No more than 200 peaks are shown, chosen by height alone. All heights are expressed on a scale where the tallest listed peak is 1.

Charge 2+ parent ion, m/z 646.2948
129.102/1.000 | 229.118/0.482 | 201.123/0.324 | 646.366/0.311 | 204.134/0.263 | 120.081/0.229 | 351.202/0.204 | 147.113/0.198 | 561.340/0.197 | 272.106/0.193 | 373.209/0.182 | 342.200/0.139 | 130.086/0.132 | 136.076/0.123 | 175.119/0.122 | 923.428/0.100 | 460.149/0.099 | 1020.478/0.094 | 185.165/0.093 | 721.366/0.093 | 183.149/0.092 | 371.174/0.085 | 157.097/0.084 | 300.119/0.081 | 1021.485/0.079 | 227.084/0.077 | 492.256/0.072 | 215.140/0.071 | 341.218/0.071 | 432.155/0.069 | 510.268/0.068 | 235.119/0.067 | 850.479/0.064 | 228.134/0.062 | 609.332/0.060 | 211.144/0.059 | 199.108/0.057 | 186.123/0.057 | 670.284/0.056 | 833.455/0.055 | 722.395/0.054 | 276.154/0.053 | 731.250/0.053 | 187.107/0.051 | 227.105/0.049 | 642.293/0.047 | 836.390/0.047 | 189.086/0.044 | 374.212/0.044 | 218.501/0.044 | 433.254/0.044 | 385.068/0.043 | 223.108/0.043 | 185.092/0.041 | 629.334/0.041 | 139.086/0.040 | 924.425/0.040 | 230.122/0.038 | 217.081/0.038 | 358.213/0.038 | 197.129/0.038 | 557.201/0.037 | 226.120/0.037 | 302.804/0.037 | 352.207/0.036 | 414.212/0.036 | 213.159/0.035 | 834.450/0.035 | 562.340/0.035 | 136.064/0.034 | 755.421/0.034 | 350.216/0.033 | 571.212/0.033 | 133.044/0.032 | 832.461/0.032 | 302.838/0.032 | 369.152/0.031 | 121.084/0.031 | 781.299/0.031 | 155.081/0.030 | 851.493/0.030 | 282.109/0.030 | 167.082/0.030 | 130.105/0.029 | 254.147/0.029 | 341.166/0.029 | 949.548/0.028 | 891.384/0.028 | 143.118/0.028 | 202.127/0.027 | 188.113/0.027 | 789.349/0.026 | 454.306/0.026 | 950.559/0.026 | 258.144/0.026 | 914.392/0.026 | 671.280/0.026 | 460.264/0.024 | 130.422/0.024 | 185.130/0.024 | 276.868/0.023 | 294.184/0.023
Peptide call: C(pyrocam)KPSDC(cam)PLFGK
Posterior probability: 75%
Assigned peaks: y1 at 147.113; y2 at 204.134; y3 at 351.202; y5 at 561.340; y6 at 721.366; y7 at 836.390; y8 at 923.428; y9 at 1020.478; b2 at 272.106; b5 at 571.212; b6 at 731.250; y1-H2O at 129.102; y1-NH3 at 130.086; y2-H2O at 186.123; y2-NH3 at 187.107; a3 at 341.166; int(PSD-H2O) at 282.109; int(PSD) at 300.119; int(PLF) at 358.213; int(C(cam)PL) at 371.174; int(PSDC(cam)) at 460.149; int(PSDC(cam)P) at 557.201; int(PSDC(cam)PL) at 670.284; immonium F at 120.081; immonium C(cam) at 133.044; immonium F isotope at 121.084; y1-H2O isotope at 130.105; y3 isotope at 352.207; y5 isotope at 562.340; y8 isotope at 924.425; y9 isotope at 1021.485

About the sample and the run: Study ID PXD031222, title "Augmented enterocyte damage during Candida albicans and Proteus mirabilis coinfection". The study's record names Candida albicans and Proteus mirabilis HI4320. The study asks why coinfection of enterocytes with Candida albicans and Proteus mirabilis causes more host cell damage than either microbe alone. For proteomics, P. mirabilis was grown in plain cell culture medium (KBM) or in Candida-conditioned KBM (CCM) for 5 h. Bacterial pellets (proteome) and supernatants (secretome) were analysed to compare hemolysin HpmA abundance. Recorded for this sample: strain: HI4320; medium: KBM cell culture medium; treatment: none (unconditioned medium); time: 5 h. Proteins were subjected to digestion with trypsin. Spectrometer: Q Exactive HF.